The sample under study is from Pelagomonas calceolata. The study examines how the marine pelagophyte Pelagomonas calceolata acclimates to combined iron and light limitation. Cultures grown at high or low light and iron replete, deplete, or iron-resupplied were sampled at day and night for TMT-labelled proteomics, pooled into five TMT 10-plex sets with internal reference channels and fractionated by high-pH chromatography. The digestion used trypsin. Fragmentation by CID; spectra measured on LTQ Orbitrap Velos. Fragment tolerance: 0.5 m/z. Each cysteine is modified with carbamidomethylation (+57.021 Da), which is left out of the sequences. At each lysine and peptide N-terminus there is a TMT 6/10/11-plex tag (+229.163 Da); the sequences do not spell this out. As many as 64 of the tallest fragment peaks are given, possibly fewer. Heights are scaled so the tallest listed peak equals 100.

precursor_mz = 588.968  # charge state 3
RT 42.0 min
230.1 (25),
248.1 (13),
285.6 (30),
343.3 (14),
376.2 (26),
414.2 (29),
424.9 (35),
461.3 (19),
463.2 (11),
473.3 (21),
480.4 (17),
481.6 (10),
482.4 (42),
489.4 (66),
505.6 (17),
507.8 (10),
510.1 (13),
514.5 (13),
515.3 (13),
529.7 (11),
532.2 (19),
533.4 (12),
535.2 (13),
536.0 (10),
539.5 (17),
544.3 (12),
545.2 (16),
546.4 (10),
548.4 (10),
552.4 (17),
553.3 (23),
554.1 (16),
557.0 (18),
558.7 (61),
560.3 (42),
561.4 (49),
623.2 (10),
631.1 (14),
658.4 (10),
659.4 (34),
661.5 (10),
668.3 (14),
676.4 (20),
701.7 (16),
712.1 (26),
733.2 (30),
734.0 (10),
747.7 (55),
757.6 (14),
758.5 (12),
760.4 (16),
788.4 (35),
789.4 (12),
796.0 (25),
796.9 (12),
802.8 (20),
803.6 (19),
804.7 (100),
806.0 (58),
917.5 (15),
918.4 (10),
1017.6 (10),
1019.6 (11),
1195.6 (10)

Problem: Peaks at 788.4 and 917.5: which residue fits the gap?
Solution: The spacing of 129.1 matches glutamate (E), whose residue mass is 129.0.

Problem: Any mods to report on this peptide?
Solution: Negative.

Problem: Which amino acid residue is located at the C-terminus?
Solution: Arginine (R)

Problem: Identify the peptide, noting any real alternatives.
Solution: ACVVEEYDRAAPR
Assignment confidence: 99%

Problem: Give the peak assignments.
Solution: 285.6 is y5(2+) | 343.3 is y3 or y6(2+) | 414.2 is y4 | 424.9 is y7(2+) | 461.3 is b2 | 489.4 is y8(2+) | 532.2 is a3 | 553.3 is y5-NH3 | 560.3 is b3 | 659.4 is b4 | 676.4 is b9(2+) | 712.1 is b10(2+) | 733.2 is y12(2+) | 747.7 is b11(2+) | 760.4 is a5 | 788.4 is b5 | 789.4 is b5+i | 796.0 is b12(2+) | 917.5 is b6 | 918.4 is b6+i | 1195.6 is b8

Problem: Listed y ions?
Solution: y4, y5, y7, y8 and y12.

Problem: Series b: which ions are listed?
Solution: b2, b3, b4, b5, b6, b8, b9, b10, b11 and b12.

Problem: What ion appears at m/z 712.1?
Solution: That's b10(2+) at m/z 712.1, in other words the first 10 residues (ACVVEEYDRA), charge 2+.